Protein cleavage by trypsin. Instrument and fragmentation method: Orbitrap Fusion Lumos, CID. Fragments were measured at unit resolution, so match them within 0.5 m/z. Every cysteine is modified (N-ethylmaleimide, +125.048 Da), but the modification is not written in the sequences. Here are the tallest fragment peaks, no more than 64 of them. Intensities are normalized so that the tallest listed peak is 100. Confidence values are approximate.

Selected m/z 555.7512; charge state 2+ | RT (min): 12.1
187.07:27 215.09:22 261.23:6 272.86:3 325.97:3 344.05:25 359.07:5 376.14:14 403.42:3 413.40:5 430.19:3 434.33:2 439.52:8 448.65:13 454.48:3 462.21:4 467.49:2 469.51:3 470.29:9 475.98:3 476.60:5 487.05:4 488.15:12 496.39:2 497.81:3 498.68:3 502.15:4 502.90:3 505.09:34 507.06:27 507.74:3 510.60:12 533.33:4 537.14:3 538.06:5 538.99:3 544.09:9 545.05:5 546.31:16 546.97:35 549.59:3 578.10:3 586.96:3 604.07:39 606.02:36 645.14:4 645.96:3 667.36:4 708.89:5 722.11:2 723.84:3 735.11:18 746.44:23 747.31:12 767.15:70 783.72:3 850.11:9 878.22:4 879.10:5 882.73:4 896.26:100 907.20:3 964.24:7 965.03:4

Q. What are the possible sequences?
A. DVEYVEDNK
Conf.: firm
Other candidates: n/a

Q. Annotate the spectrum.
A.
mz,ion
896.26,y7
767.15,y6
604.07,y5
606.02,b5
546.97,parent-H2O^2
505.09,y4
187.07,a2
507.06,b4
344.05,b3
215.09,b2
735.11,b6
376.14,y3
448.65,y7^2
488.15,y4-NH3
850.11,b7
964.24,b8
359.07,y3-NH3
487.05,y4-H2O
878.22,y7-H2O
325.97,b3-H2O

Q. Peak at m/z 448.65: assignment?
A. That's y7^2 at m/z 448.65, in other words the last 7 residues (EYVEDNK), charge 2+.